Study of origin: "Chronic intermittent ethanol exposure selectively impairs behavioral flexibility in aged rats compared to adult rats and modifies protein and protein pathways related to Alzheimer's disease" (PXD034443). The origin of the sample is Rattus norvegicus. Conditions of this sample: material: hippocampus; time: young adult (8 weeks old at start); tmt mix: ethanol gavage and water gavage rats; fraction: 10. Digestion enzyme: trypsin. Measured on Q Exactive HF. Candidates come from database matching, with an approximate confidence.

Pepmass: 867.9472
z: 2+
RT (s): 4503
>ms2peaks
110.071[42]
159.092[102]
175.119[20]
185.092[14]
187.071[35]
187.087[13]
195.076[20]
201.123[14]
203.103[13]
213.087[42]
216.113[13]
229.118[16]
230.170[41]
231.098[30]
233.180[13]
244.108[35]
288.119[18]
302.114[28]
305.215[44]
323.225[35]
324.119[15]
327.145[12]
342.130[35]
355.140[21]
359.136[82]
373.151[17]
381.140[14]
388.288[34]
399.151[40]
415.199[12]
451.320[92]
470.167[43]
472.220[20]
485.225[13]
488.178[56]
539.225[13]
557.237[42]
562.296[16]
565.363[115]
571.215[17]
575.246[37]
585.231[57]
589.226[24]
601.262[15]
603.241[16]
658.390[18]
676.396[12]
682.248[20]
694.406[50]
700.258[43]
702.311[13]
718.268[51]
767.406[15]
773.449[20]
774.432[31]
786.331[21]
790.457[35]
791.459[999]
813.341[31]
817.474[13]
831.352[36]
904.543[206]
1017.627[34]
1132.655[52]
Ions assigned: y1 (451.320), y2 (565.363), y3 (694.406), y4 (791.459), y5 (904.543), y6 (1017.627), y7 (1132.655), b2 (231.098), b5 (603.241), b6 (718.268), b7 (831.352), y3-H2O (676.396), y4-H2O (773.449), y4-NH3 (774.432), b2-H2O (213.087), b3-H2O (342.130), b4-H2O (399.151), b5-H2O (585.231), b6-H2O (700.258), b7-H2O (813.341), a2 (203.103), a5 (575.246), internal-EG (187.071), internal-DI-CO (201.123), internal-GW-CO (216.113), internal-DI (229.118), internal-GW (244.108), internal-TEG (288.119), internal-WD (302.114), internal-EGW-H2O (355.140), internal-GWD (359.136), internal-EGW (373.151), internal-WDI (415.199), internal-GWDI (472.220), internal-EGWD (488.178), immonium W (159.092), tag ion (305.215)
Putative IDs:
1. ETEGWDILPENK(tmtpro) (prob. 99%)
PTMs: a TMTpro tag on K12
Theoretical neutral mass: 1733.8797 Da
Error: +0.1 ppm
Matched intensity: 81%
Bonds covered: 8 of 11
Source protein: Aspartyl aminopeptidase (Dnpep, A6JW17)
Protein positions: 57-68
Species: Rattus norvegicus
Observed mass: 1733.880 Da
Residues the ladder does not order: E1-T2, E3-W5